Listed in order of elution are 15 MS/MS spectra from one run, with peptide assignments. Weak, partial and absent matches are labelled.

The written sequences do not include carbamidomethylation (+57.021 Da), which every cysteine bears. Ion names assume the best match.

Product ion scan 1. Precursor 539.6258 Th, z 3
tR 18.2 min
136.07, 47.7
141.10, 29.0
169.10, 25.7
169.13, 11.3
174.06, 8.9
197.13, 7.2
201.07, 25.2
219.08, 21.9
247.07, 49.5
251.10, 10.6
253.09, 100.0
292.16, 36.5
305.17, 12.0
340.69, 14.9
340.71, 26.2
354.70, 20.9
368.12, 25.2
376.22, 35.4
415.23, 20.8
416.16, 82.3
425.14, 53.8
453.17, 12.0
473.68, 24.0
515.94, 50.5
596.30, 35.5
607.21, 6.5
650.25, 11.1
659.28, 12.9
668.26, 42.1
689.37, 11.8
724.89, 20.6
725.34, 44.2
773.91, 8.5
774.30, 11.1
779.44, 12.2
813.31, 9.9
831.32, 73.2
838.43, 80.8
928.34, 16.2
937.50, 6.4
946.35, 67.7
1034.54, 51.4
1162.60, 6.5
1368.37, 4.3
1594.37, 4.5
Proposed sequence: unknown

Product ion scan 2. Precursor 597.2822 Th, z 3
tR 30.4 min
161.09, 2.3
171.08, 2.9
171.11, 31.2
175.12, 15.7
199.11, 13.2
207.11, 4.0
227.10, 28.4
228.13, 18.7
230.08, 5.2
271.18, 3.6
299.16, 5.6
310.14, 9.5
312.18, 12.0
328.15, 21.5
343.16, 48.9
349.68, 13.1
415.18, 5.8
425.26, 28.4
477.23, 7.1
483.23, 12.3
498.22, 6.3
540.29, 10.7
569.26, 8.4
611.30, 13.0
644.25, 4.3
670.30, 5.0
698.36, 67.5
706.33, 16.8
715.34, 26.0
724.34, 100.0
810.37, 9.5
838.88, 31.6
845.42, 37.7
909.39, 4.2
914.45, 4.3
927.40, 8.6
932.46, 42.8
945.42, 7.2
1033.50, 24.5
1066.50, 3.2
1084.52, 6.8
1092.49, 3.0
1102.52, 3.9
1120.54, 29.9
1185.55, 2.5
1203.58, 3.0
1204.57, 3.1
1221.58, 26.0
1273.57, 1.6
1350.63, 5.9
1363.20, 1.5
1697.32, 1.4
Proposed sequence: unassigned

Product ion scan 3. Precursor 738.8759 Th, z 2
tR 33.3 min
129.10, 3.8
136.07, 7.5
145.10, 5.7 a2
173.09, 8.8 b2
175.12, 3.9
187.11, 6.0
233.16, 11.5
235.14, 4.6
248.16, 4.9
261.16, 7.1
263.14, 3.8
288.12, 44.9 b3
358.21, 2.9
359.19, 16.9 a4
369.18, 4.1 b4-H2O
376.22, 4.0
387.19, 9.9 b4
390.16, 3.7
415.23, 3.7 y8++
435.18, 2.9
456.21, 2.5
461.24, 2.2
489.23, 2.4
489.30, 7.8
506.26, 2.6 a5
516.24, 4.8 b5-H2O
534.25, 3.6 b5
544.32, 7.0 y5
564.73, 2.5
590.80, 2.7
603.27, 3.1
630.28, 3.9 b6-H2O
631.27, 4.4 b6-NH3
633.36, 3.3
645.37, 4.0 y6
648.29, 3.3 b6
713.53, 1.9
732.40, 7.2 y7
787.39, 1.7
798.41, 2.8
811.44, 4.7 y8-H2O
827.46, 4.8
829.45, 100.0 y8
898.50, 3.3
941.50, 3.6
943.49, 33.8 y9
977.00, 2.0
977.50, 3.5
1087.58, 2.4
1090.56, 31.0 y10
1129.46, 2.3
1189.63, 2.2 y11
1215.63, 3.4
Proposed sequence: TADVFNPSTGQAVR(me)
Confidence: less likely

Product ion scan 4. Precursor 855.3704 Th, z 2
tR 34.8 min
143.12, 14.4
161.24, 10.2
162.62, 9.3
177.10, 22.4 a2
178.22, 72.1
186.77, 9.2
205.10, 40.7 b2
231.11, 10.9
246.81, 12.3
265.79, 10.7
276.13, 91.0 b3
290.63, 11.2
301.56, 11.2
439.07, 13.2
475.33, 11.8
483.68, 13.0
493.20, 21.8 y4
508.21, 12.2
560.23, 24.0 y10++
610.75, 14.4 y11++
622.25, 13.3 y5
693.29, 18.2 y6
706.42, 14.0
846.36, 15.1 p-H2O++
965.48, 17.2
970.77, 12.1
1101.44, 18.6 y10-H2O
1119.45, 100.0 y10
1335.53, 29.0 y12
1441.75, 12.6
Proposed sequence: GFAVDTPEQ(deam)AAEACDK
Confidence: highly likely

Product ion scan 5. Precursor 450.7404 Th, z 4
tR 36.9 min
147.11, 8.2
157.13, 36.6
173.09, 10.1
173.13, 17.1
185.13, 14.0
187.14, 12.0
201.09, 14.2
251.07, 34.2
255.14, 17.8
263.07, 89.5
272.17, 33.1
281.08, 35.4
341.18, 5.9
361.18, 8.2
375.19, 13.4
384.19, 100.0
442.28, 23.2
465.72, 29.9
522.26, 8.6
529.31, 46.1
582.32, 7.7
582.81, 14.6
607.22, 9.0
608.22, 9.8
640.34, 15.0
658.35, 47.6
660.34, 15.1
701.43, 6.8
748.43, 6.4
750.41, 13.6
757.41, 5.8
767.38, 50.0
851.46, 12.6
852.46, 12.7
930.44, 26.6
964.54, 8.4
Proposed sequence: no reliable match

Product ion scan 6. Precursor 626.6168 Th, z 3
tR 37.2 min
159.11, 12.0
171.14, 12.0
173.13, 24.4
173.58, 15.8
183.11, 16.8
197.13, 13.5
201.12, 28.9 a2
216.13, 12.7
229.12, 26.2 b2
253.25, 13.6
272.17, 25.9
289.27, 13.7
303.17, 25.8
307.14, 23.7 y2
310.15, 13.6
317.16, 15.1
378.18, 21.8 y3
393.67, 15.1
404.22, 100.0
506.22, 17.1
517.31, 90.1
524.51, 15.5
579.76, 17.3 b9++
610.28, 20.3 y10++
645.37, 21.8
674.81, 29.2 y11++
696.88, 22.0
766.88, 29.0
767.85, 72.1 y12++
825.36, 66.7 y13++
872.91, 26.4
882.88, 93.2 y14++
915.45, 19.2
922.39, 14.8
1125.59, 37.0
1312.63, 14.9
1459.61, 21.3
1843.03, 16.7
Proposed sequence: LDDWELRDDVQN(deam)ACK
Confidence: more likely than not
Alternative assignments: LDDWELRDDVQ(deam)NACK (less likely)
Same sequence; the site is what is uncertain.

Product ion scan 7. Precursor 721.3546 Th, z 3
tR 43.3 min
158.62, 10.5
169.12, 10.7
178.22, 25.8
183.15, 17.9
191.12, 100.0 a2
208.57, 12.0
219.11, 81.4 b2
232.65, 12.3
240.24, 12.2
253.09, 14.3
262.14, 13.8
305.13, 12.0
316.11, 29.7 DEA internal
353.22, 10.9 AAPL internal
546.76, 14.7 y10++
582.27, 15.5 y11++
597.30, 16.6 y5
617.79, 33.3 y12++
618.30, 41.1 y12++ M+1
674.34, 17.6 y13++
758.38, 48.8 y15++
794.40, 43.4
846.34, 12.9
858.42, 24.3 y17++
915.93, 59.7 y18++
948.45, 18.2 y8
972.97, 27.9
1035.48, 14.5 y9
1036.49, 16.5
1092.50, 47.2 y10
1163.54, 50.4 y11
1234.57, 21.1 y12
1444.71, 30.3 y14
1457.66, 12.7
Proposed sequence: AFLDEAAPLAAGSHVDSTGYR(me)
Confidence: more likely than not
Alternative assignments: AFLDEAAPLAAGSHVD(me)STGYR (less likely)
Same sequence; the site is what is uncertain.

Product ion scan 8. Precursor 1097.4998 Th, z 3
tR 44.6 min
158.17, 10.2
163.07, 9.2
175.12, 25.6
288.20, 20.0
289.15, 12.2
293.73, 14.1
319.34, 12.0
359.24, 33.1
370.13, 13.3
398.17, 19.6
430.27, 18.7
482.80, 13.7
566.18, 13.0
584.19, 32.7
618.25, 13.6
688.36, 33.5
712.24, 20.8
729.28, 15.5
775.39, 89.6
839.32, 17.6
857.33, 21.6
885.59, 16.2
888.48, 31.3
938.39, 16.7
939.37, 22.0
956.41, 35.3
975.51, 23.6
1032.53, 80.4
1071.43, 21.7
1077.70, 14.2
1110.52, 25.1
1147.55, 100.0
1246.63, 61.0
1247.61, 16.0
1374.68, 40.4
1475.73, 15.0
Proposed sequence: unknown

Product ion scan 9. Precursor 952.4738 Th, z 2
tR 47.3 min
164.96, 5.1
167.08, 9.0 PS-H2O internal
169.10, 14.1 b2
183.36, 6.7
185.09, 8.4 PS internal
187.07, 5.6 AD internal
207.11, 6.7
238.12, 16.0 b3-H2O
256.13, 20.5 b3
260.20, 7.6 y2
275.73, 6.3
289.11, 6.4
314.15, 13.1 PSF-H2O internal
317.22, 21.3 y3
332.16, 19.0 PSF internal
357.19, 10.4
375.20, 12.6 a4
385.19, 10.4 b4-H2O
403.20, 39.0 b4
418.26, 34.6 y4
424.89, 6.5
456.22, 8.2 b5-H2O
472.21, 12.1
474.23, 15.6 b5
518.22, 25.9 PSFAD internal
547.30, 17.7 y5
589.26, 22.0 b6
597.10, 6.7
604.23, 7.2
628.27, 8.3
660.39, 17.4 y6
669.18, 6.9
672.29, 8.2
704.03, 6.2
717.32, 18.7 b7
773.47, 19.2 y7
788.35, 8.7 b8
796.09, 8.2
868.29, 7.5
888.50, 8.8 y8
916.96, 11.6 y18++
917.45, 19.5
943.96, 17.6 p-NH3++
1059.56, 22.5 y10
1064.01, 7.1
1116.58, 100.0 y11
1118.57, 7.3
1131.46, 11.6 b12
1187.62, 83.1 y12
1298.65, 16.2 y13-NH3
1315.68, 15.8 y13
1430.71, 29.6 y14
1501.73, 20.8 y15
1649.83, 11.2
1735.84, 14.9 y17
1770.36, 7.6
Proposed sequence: APSFADQAGGNDLLETGIK
Confidence: almost certain

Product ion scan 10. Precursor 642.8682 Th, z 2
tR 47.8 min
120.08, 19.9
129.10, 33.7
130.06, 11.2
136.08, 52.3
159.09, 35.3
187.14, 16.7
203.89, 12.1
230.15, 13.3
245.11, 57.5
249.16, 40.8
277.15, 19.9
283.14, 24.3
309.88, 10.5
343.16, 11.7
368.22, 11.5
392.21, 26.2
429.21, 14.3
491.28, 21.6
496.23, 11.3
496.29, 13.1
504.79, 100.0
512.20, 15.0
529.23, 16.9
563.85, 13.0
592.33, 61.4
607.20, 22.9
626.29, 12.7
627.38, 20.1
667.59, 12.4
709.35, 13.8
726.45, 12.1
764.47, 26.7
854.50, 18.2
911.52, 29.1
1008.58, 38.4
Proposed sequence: no reliable match

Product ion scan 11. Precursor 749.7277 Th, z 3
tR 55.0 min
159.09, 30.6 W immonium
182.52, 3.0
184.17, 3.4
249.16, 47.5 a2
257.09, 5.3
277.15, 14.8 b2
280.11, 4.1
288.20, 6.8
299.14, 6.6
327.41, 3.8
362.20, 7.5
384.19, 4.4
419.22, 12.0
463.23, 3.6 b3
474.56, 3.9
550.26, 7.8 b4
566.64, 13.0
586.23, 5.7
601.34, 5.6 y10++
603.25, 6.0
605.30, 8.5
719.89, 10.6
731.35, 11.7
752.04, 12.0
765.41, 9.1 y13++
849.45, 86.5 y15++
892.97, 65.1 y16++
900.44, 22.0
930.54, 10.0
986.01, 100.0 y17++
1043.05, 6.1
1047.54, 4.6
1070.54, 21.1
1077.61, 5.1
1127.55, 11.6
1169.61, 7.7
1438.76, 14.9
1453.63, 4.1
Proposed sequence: YLWSPAAQEIAANNYLR(me)PR
Confidence: less likely

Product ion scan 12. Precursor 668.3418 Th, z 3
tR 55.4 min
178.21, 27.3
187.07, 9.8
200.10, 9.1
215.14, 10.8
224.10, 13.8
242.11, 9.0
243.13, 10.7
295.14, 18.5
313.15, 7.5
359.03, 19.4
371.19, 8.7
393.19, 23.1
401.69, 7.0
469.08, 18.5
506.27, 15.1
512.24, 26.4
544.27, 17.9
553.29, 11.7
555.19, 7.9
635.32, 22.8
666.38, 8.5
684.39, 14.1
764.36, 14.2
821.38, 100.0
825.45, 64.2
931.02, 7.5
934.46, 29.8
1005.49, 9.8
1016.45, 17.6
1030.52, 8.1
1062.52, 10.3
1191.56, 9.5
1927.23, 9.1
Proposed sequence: unidentified

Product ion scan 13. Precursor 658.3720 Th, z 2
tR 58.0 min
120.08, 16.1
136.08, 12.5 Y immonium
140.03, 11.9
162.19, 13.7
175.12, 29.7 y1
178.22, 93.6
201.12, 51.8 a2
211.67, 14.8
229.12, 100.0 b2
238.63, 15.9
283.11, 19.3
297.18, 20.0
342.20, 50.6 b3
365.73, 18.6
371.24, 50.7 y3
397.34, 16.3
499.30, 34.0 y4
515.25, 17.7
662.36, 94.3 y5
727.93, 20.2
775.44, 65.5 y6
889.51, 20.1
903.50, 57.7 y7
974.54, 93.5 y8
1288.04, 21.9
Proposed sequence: DLLAQLYQPVR
Confidence: almost certain

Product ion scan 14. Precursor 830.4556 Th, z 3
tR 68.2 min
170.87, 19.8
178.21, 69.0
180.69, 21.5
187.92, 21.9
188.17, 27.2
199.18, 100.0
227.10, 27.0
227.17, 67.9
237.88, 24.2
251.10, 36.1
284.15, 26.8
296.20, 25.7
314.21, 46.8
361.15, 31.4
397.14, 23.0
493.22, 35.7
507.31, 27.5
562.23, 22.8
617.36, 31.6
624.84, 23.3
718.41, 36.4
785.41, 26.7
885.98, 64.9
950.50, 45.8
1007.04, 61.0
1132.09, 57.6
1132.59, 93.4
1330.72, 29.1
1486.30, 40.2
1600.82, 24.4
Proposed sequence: no peptide assigned

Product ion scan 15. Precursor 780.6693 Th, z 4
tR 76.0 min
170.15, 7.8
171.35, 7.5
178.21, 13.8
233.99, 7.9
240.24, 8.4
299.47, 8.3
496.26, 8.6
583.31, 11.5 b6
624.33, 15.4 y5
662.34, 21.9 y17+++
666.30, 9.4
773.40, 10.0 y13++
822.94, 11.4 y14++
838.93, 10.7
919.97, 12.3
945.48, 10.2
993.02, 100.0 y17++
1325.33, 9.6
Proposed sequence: GSPIDLPVSGVIPGWVE(me)GLQLMHVGEKYK
Confidence: less likely

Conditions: The sample was digested using trypsin. The mass spectrometer used was Orbitrap Fusion Lumos, with HCD as the fragmentation method.